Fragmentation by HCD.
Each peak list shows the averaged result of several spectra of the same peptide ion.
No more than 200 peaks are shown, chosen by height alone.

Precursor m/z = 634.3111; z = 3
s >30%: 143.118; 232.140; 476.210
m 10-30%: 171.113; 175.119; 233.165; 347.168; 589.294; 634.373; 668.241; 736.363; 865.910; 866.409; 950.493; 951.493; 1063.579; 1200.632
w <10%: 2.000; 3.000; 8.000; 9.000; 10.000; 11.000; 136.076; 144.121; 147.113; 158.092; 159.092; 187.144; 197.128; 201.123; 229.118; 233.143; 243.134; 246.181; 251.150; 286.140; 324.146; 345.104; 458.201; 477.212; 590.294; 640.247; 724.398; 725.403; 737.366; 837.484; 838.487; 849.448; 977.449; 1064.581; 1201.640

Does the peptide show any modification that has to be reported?
Yes. What should be reported: deamidation on N14.

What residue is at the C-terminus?
Arginine, symbol R.

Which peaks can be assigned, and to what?
* 143.12 = a(2)
* 144.12 = a(2) 13C
* 158.09 = y(1)-NH3
* 159.09 = W immonium
* 171.11 = b(2)
* 175.12 = y(1)
* 201.12 = int(ID-CO)
* 229.12 = int(ID)
* 232.14 = y(2)
* 233.14 = y(2) 13C
* 243.13 = int(IE)
* 251.15 = int(HL)
* 286.14 = b(3)
* 324.15 = int(WH)
* 345.10 = int(DDN)
* 347.17 = y(3)
* 458.20 = y(4)-H2O
* 476.21 = y(4)
* 477.21 = y(4) 13C
* 589.29 = y(5)
* 590.29 = y(5) 13C
* 736.36 = y(6)
* 737.37 = y(6) 13C
* 849.45 = y(7)
* 865.91 = y(14)++
* 866.41 = y(14)++ 13C
* 950.49 = y(8)
* 951.49 = y(8) 13C
* 1063.58 = y(9)
* 1064.58 = y(9) 13C
* 1200.63 = y(10)
* 1201.64 = y(10) 13C

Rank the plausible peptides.
GIDDNWHLTLFIEN[Deamidated]GR, near certain

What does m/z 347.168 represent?
The m/z 347.168 peak is y(3), meaning the last 3 residues (NGR), charge 1+.

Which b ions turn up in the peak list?
b2 and b3.

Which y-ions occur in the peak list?
y1, y2, y3, y4, y5, y6, y7, y8, y9, y10 and y14.